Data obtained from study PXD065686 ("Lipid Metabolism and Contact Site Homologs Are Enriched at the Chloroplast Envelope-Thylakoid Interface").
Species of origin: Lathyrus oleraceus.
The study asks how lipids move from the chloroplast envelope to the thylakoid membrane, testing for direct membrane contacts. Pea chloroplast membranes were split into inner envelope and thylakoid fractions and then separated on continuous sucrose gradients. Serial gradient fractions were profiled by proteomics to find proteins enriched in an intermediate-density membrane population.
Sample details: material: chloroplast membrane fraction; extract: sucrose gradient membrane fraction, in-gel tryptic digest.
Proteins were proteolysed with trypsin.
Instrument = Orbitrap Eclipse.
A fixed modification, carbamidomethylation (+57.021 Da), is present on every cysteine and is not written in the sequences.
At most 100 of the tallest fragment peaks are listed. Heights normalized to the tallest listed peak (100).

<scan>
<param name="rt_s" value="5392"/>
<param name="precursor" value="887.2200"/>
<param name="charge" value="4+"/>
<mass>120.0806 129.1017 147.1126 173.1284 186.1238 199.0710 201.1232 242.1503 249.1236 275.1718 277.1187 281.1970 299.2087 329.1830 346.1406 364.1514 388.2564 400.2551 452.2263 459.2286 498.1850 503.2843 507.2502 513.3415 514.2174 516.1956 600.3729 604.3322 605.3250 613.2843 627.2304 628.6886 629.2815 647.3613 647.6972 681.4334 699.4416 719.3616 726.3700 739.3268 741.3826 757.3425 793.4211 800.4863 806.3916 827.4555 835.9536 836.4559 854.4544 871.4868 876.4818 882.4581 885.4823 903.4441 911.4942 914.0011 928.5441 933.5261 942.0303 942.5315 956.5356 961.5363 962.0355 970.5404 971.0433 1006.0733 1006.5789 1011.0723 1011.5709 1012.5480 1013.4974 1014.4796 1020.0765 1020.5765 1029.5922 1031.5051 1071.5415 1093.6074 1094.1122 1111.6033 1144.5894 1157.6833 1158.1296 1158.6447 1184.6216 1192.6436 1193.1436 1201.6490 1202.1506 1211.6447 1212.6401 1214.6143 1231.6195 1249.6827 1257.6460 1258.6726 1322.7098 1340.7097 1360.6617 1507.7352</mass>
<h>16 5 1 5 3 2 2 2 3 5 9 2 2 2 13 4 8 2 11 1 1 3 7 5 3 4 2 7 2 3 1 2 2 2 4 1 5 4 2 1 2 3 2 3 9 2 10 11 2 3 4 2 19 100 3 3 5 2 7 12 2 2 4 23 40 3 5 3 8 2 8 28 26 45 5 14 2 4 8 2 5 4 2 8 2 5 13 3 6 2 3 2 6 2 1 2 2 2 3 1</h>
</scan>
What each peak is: {"imm F": 120.0806, "y1-18": 129.1017, "y1": 147.1126, "b2": 186.1238, "y2-17": 201.1232, "internal IQ": 242.1503, "internal FE-28": 249.1236, "y3": 275.1718, "internal FE": 277.1187, "b3-18": 281.1970, "b3": 299.2087, "internal VTQ": 329.1830, "internal FES-18": 346.1406, "internal FES": 364.1514, "y4": 388.2564, "b4": 400.2551, "y9^2+": 452.2263, "y5": 503.2843, "y10-18^2+": 507.2502, "b5": 513.3415, "internal PETGE": 514.2174, "internal PSDTD": 516.1956, "b6": 600.3729, "y6": 604.3322, "internal PETGEV": 613.2843, "internal PSDTDL": 629.2815, "b19^3+": 647.3613, "b19^3+ isotope": 647.6972, "b7-18": 681.4334, "b7": 699.4416, "y7": 719.3616, "b8": 800.4863, "y8": 806.3916, "b16^2+": 835.9536, "b16^2+ isotope": 836.4559, "b17-18^2+": 876.4818, "b17^2+": 885.4823, "y9": 903.4441, "b9": 928.5441, "b18-17^2+": 933.5261, "b18^2+": 942.0303, "b18^2+ isotope": 942.5315, "b19-18^2+": 961.5363, "b19-17^2+": 962.0355, "b19^2+": 970.5404, "b19^2+ isotope": 971.0433, "b20-18^2+": 1011.0723, "y10-18": 1013.4974, "y10-17": 1014.4796, "b20^2+": 1020.0765, "b20^2+ isotope": 1020.5765, "b10": 1029.5922, "y10": 1031.5051, "b21^2+": 1093.6074, "b21^2+ isotope": 1094.1122, "y11": 1144.5894, "b11": 1157.6833, "b22^2+": 1158.1296, "b23-18^2+": 1192.6436, "b23-17^2+": 1193.1436, "b23^2+": 1201.6490, "b23^2+ isotope": 1202.1506, "y12": 1231.6195, "b24-17^2+": 1249.6827, "y13": 1360.6617, "y14": 1507.7352}
Best hit: GKITLSVTQTKPETGEVIGVFESIQPSDTDLGAK
Confidence: 99%
Mods: none | Elemental formula: C155H257N39O55 | Theoretical neutral mass: 3544.8512 Da | Intensity explained: 87% | Order taken from the database: G1-K2, P12-E16, G32-A33